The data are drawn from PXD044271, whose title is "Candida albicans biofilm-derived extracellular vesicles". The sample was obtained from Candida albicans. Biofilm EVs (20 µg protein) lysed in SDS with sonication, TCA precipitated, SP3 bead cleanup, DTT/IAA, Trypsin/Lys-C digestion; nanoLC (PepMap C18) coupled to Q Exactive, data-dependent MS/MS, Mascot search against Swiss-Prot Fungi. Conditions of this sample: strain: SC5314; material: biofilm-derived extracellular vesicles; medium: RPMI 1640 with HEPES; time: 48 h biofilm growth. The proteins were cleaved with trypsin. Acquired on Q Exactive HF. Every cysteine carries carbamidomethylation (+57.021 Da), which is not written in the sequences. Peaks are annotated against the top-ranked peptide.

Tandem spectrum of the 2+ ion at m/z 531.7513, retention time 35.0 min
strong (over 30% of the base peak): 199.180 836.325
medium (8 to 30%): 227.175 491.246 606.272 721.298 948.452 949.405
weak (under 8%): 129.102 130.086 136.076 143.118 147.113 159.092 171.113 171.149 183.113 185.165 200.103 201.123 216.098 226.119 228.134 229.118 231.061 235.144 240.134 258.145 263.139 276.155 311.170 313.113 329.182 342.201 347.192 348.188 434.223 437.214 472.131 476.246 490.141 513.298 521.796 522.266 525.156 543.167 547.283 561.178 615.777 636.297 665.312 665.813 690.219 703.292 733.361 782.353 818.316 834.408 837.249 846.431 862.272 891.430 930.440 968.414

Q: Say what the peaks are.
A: 129.102 is y1-H2O; 130.086 is y1-NH3; 147.113 is y1; 199.180 is a2; 201.123 is int. LD-CO; 216.098 is int. GSA; 227.175 is b2; 229.118 is int. LD; 231.061 is int. DD; 258.145 is y2-H2O; 276.155 is y2; 329.182 is y3-H2O; 342.201 is b3; 347.192 is y3; 434.223 is y4; 491.246 is y5; 606.272 is y6; 703.292 is y7-H2O; 721.298 is y7; 818.316 is y8-H2O; 836.325 is y8; 949.405 is y9

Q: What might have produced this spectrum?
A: LLDDDGSAEK
Reliability: near certain, 99%
Probably mixed in: LGGTWAQSNK/2 at m/z 531.27, with 171.113 is b2; 228.134 is b3; 348.188 is y3; 476.246 is y4; 547.283 is y5; 733.361 is y6; 834.408 is y7; 891.430 is y8; 948.452 is y9